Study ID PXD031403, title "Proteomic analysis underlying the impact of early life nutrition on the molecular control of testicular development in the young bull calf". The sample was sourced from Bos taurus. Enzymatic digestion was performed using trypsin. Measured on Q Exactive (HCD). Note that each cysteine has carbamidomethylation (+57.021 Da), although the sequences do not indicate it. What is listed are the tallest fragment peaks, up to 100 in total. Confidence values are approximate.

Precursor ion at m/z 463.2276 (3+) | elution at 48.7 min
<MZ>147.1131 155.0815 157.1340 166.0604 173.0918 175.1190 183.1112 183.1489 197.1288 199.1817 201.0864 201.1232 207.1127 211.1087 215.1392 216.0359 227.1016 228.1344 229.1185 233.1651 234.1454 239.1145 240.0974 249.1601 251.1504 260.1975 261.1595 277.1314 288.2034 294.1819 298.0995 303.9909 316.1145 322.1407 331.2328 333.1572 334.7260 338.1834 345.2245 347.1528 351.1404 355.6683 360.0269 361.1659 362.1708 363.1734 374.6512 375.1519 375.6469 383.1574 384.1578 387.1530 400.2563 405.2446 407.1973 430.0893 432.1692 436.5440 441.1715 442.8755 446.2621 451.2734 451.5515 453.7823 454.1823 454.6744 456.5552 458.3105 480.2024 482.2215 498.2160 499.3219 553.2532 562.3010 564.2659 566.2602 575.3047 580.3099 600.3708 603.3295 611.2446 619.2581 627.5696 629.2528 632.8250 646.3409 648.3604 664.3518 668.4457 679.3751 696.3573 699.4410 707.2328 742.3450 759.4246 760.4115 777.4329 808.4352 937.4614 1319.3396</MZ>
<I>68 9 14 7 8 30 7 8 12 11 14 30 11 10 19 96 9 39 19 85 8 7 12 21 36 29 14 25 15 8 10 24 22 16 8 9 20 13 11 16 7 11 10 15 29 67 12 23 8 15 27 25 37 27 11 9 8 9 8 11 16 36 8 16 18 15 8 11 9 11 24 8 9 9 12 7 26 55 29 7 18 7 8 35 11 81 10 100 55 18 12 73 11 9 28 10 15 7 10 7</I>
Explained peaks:
  147.1131 y1+ +K
  260.1975 y2+ +I
  331.2328 y3+ +A
  446.2621 y4+ +D
  575.3047 y5+ +E
  646.3409 y6+ +A
  759.4246 y7+ +L
  251.1504 b2+ +LH
  498.2160 b4+ +CS
  629.2528 b5+ +M
  742.3450 b6+ +L
  407.1973 b7++ +A
  480.2024 b4-H2O+
  611.2446 b5-H2O+
Matches:
* LHCSMLAEDAIK (0.99)
Mods: only the fixed ones; Chemical formula: C58H98N16O19S2; Calculated monoisotopic mass: 1386.6636 Da; Error: -1.9 ppm; Cleavages seen: 9 of 11; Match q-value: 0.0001; Stretches of unproven order: L1-H2, C3-S4
Likely interfering peptide: VQVTVPGVK (2+, m/z 463.79): b2+ 228.1344, y4+ 400.2563, y5+ 499.3219, y6+ 600.3708, y7+ 699.4410